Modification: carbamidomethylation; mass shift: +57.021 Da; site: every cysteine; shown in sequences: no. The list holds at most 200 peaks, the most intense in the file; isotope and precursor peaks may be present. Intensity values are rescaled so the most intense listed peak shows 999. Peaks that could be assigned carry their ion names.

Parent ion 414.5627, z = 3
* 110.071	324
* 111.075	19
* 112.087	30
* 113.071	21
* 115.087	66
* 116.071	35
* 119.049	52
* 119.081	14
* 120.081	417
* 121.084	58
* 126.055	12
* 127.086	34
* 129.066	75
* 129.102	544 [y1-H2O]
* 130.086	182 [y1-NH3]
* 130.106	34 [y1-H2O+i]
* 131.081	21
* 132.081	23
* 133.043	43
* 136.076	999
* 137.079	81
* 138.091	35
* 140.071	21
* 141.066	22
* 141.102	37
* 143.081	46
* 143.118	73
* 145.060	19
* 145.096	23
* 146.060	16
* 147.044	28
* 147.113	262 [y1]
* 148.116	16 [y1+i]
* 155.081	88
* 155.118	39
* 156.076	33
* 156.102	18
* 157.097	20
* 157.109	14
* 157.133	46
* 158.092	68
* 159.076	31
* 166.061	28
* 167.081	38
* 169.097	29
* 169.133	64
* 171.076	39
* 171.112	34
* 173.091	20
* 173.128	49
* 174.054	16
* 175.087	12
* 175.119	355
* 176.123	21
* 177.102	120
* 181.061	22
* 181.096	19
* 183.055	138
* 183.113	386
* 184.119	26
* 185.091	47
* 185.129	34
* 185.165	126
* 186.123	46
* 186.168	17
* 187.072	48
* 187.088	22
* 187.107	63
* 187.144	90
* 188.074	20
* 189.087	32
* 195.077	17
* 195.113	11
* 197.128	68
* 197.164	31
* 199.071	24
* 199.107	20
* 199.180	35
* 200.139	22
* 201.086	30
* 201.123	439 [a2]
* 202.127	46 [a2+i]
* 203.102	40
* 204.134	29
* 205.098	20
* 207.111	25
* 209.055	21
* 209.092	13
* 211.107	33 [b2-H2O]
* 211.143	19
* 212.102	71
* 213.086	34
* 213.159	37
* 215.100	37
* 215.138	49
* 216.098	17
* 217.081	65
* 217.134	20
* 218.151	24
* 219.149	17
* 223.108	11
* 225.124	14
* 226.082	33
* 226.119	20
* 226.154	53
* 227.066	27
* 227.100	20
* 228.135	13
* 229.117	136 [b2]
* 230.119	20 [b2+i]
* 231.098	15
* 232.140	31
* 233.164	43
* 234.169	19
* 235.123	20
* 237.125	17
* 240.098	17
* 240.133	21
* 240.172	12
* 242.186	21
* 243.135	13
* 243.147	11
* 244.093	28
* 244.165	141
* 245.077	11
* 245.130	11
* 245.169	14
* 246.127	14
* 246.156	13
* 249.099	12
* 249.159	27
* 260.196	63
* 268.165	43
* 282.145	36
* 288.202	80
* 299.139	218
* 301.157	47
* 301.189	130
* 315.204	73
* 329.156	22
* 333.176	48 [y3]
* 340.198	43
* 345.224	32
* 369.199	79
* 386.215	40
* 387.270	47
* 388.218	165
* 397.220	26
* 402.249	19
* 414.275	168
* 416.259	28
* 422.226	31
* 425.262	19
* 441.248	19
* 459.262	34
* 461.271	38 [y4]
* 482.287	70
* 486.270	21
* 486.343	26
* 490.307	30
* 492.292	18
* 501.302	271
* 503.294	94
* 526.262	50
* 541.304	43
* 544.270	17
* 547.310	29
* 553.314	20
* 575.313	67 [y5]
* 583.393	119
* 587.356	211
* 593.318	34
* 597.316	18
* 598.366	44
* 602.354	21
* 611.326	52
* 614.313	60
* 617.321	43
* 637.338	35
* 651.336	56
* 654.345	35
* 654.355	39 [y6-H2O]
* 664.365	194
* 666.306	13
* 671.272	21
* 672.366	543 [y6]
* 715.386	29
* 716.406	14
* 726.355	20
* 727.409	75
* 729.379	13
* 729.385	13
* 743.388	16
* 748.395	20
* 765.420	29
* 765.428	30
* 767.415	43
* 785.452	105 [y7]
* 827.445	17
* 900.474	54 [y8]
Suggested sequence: EVLDLPNKGEK, probability 0.99
Mods: none; Molecular formula: C54H92N14O19; Theoretical neutral mass: 1240.6663 Da; Matched intensity: 21%; Bond coverage: 8 of 10; Protein: SFRICE_020526 (SFRICE_020526, A0A2H1VDS7); Location: 98-108; Protein's organism: Spodoptera frugiperda; Measured neutral mass: 1240.666 Da; Order taken from the database: E1-V2, G9-E10

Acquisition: The study's record names Spodoptera frugiperda and Trichoplusia ni. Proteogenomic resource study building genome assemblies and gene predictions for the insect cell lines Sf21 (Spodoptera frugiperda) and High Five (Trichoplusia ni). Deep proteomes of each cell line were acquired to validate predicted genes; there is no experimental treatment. Recorded for this sample: strain: Sf21; material: cells; extract: tryptic peptides, high pH reversed-phase prefractionated; method: MaxQuant Andromeda peak list, HCD FTMS. Proteins were cut into peptides with trypsin. Peaks come from MaxQuant's processed lists, in which most multiply charged fragments are given as 1+.